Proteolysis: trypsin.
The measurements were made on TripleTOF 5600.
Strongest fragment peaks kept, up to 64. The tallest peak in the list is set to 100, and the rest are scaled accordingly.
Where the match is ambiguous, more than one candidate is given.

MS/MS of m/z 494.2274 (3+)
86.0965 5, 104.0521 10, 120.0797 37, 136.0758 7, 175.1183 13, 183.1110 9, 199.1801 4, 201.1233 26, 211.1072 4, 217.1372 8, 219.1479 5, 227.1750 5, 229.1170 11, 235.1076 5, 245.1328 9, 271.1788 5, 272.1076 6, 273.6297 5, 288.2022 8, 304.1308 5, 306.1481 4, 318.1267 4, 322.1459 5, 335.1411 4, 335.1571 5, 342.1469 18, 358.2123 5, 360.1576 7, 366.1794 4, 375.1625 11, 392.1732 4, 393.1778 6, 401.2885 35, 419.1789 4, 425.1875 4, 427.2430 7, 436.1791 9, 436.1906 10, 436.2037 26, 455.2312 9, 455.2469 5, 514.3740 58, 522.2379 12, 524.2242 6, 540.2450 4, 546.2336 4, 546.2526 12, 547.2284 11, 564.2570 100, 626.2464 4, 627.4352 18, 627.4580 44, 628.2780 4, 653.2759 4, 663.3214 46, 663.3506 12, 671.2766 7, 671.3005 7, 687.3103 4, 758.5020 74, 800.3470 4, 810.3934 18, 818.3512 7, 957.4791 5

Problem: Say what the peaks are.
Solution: 175.1183 (y1 +R), 436.2037 (y3 +TC[Carbamidomethyl]), 564.2570 (y4 +Q), 663.3214 (y5 +V), 810.3934 (y6 +F), 957.4791 (y7 +F), 524.2242 (b5), 671.2766 (b6 +F), 818.3512 (b7 +F), 318.1267 (y2-NH3), 419.1789 (y3-NH3), 546.2526 (y4-H2O), 547.2284 (y4-NH3), 273.6297 (y4-H2O(2+)), 272.1076 (b3-H2O), 653.2759 (b6-H2O), 800.3470 (b7-H2O), 366.1794 (int AFF), 393.1778 (int SAYA), 104.0521 (imm M), 120.0797 (imm F), 136.0758 (imm Y)

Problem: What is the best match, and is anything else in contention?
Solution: {"MSAYAFFVQTC[Carbamidomethyl]R": "99%"}

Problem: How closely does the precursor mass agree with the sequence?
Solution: The error is -2.4 ppm, given a calculated m/z of 494.2286.

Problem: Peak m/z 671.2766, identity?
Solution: The ion at m/z 671.2766 is b6, corresponding to the first 6 residues (MSAYAF), charge 1+.

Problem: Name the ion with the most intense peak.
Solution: m/z 564.2570 is identified as y4, representing the last 4 residues (QTCR), charge 1+.